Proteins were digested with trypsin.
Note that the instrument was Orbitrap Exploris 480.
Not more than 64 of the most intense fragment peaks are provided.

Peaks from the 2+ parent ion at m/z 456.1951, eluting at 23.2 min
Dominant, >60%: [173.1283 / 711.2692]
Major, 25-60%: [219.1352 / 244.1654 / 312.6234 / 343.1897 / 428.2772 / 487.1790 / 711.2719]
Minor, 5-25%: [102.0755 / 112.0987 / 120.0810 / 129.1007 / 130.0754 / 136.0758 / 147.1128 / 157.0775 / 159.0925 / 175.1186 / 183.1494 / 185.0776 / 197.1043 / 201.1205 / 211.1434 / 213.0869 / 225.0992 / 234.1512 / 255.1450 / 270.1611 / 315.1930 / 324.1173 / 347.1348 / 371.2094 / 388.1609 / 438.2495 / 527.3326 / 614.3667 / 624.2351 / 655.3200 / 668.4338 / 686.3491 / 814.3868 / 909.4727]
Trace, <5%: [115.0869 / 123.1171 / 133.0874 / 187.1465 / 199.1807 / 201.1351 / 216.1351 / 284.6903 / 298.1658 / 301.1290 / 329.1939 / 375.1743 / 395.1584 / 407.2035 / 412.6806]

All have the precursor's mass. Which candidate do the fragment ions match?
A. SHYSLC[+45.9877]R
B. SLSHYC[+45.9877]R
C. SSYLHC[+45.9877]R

Option B.

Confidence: 0.99
Peak labels:
- a2, 173.1283
- y5, 711.2692
- y3, 487.1790
- y4(2+), 312.6234
- y4, 624.2351
- y1, 175.1186
- imm. Y, 136.0758
- b2, 201.1205
- internal-SHY, 388.1609
- y2, 324.1173
- y5-18(2+), 347.1348
- y6(2+), 412.6806
- b4-18, 407.2035